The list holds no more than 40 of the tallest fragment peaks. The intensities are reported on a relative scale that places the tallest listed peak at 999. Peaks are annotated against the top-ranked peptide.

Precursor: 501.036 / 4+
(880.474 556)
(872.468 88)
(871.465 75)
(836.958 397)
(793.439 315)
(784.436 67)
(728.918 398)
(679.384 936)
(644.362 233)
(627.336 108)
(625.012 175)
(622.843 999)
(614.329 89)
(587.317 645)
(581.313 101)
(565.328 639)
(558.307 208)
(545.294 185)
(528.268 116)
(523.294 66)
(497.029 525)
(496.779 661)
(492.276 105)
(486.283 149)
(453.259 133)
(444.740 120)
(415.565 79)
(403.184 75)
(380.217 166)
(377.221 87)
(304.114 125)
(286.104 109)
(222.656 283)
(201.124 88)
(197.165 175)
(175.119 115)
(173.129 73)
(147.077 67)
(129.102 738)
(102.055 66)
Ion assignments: 102.06: immonium E, 173.13: internal-IS-CO, 175.12: y1, 201.12: internal-IS, 222.66: y3++, 286.10: internal-SSE-H2O, 304.11: internal-SSE, 377.22: y8+++, 380.22: y5++, 403.18: internal-SSEV, 415.57: y9+++, 444.74: y6++, 453.26: y10+++, 486.28: y11+++, 492.28: b9-NH3++, 496.78: prec-NH3++++, 497.03: prec-NH3++++ isotope, 528.27: b5-NH3, 545.29: b5, 558.31: y13+++, 565.33: y8++, 587.32: y14+++, 614.33: y9-NH3++, 622.84: y9++, 625.01: y15+++, 627.34: b6-NH3, 644.36: b6, 679.38: y10++, 728.92: y11++, 784.44: y12-H2O++, 793.44: y12++, 836.96: y13++, 871.47: y14-H2O++, 872.47: b8, 880.47: y14++
Peptide call: KISSEVLDKLEWEIRR [firm, 99%]
Theoretical neutral mass: 2000.1055 Da
Backbone bonds with an ion: 12 of 15
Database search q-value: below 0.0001

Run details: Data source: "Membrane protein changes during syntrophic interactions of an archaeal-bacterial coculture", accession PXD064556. The study covers Nitratidesulfovibrio vulgaris str. Hildenborough and Methanococcus maripaludis S2. Sample details: treatment: monoculture; material: whole cells; medium: CCMA medium, anaerobic, 37 °C; time: stationary phase. Peptides were produced with trypsin as the protease. Data were collected with HCD fragmentation on Orbitrap Exploris 480.